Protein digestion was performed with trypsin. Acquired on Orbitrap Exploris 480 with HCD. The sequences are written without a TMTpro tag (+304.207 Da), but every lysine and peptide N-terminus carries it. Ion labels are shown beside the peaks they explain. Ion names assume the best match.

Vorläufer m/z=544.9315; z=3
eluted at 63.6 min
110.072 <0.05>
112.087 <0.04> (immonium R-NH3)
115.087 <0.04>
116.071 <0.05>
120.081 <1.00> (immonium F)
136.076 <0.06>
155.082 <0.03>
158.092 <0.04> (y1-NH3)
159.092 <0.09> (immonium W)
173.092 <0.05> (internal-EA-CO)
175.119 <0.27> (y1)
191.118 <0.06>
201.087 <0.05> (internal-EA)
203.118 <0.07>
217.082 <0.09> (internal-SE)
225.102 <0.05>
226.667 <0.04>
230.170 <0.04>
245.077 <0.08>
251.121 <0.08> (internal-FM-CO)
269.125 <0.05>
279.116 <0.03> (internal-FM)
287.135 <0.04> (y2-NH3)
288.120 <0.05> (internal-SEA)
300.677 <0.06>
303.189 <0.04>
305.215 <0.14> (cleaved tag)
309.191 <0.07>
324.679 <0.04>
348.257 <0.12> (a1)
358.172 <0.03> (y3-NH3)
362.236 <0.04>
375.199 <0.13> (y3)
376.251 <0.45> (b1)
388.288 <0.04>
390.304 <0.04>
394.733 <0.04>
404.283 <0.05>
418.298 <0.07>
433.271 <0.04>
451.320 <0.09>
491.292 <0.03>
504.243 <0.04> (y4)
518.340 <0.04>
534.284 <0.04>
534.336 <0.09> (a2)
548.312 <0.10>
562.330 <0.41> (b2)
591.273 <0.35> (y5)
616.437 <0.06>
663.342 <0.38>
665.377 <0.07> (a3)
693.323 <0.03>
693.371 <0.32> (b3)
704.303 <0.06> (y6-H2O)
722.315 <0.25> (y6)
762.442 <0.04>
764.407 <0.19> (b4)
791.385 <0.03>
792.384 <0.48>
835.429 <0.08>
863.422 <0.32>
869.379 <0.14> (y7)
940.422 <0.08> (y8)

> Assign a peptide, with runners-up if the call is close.
#1 AWMAFMSEAER (confidence 0.99)

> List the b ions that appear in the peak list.
b1, b2, b3 and b4.

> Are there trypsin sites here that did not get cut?
None present.

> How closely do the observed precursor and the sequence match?
Theoretical m/z = 544.9326, thus error = -2.1 ppm.